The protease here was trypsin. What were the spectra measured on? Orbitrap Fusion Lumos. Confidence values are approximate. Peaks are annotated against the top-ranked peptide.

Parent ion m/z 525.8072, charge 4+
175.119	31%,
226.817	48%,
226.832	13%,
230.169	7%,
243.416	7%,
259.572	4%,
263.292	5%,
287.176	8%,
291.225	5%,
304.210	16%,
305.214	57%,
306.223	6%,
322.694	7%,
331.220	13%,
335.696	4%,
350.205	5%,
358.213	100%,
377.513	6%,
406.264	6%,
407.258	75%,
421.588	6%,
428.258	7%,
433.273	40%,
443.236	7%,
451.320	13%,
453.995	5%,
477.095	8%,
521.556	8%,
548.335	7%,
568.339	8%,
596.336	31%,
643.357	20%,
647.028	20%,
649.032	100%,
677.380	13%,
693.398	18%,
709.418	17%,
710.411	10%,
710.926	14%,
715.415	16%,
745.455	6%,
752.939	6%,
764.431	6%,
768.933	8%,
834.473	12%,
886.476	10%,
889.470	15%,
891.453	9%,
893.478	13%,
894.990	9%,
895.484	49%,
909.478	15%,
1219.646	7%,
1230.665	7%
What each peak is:
358.213  y6^2
305.214  cleaved tag
433.273  b1
596.336  b2
175.119  y1
693.398  b6^2
709.418  b3
715.415  y6
677.380  internal EK[+304.2071]D
331.220  y2
834.473  y11^2
568.339  a2
287.176  y4^2
322.694  y5^2
443.236  y3-NH3
764.431  b8^2
752.939  y10^2
421.588  y8^3
Peptide call: [+304.2071]-QYIEK[+304.2071]DAALERR
Estimated confidence: 99%
Molecular formula: C80[13C]14H156N22[15N]4O27; Mass error: +0.6 ppm; Observed mass: 2099.200 Da; Order not fixed by the main ion series: K5-D6, L9-E10